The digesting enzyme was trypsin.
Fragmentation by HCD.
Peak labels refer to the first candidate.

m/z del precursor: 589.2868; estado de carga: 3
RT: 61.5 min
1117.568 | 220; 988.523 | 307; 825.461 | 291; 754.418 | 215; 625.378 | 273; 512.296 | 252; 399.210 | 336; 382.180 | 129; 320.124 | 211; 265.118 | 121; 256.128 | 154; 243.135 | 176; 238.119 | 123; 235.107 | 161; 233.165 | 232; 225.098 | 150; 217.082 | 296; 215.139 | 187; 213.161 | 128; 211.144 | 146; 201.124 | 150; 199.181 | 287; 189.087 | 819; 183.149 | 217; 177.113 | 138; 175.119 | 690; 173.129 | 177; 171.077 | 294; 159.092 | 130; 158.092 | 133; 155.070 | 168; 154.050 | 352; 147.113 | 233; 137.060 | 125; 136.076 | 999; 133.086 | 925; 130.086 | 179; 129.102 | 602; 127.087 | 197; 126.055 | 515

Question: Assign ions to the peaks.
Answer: 175.119 = y1; 399.210 = y3; 512.296 = y4; 625.378 = y5; 754.418 = y6; 825.461 = y7; 988.523 = y8; 1117.568 = y9; 217.082 = b2; 158.092 = y1-NH3; 382.180 = y3-NH3; 189.087 = a2; 173.129 = IS-CO internal; 201.124 = IS internal; 215.139 = LE-CO internal; 225.098 = SH internal; 235.107 = YA internal; 243.135 = LE internal; 320.124 = GDF internal; 136.076 = imm(Y)

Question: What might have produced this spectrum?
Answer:
- SEGDFLEYAELISHR, probability 99%